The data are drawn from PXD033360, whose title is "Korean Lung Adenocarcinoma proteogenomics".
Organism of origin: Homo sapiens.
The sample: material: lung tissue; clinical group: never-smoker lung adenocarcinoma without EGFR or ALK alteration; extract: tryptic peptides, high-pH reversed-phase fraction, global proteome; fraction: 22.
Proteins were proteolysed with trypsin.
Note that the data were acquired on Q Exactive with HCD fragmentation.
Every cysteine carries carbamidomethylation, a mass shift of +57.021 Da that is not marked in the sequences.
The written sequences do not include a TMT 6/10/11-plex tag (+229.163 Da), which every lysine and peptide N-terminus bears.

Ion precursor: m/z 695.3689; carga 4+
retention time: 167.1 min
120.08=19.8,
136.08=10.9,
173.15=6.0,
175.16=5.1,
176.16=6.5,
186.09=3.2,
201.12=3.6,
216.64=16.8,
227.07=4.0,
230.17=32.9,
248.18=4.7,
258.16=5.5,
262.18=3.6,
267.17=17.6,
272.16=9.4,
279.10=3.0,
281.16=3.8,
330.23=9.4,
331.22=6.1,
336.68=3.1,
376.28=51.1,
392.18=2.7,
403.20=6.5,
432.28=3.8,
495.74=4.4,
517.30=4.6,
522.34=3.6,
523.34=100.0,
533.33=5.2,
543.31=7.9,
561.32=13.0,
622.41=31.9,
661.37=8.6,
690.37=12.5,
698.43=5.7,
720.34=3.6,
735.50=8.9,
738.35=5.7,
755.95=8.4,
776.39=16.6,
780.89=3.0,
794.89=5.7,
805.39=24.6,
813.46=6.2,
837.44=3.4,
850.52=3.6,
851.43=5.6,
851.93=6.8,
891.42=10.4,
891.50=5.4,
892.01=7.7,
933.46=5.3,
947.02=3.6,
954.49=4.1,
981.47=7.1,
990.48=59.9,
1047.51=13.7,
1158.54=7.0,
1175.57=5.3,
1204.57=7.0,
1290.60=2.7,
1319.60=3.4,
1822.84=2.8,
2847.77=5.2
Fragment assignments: 376.28 (y1 +K), 523.34 (y2 +F), 262.18 (y2++), 622.41 (y3 +V), 735.50 (y4 +I), 850.52 (y5 +D), 698.43 (y9++), 755.95 (y10++ +D), 813.46 (y11++ +D), 891.50 (y13++ +GV), 947.02 (y14-NH3++), 561.32 (b3-CH4SO), 690.37 (b4-CH4SO), 805.39 (b5-CH4SO), 990.48 (b7-CH4SO), 1204.57 (b9-CH4SO), 1319.60 (b10-CH4SO), 392.18 (internal LYD), 120.08 (immonium F), 136.08 (immonium Y), 230.17 (cleaved tag), 892.01 (y13++ iso1)
Candidate peptides:
- M[Oxidation]FTEDQGVDDRLLYDIVFK	0.99
Precursor mass error: +4.1 ppm | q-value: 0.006 | From protein: Nuclear autoantigen Sp-100 (SP100, P23497) | Organism: Homo sapiens | Measured neutral mass: 2777.446 Da